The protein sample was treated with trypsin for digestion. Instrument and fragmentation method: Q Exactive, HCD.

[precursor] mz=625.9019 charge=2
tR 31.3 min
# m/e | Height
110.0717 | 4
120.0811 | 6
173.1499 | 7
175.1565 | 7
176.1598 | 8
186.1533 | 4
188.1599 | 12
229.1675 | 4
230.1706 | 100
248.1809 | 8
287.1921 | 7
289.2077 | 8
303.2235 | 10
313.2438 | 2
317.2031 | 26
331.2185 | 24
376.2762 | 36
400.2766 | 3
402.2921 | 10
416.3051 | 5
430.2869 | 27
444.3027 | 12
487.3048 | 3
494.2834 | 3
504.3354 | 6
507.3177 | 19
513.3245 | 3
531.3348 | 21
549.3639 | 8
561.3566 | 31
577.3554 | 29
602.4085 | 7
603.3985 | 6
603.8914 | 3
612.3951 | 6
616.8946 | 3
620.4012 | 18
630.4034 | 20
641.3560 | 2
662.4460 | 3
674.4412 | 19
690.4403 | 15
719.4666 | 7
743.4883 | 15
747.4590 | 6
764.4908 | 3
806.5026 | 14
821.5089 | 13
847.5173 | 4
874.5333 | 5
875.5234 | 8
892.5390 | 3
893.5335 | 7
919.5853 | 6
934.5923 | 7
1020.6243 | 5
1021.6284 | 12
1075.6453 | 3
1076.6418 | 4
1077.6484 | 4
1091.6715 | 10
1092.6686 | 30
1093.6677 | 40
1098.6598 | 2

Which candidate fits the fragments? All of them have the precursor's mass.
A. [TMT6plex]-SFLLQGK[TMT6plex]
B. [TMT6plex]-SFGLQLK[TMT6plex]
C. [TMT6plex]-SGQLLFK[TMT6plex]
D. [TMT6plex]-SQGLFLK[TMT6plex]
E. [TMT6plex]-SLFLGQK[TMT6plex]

Option: E; peptide: [TMT6plex]-SLFLGQK[TMT6plex]. Matched ions (b and y): 8 for A, 4 for B, 4 for C, 4 for D and 12 for E.

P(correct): 95%
Labelled peaks: y1 = 376.28 | y2 = 504.34 | y3 = 561.36 | y4 = 674.44 | y5 = 821.51 | y6 = 934.59 | b1 = 317.20 | b2 = 430.29 | b3 = 577.36 | b4 = 690.44 | b5 = 747.46 | b6 = 875.52 | y2-NH3 = 487.30 | a1 = 289.21 | a2 = 402.29 | a3 = 549.36 | a4 = 662.45 | a5 = 719.47 | prec-H2O++ = 616.89 | immonium F = 120.08 | whole tag = 230.17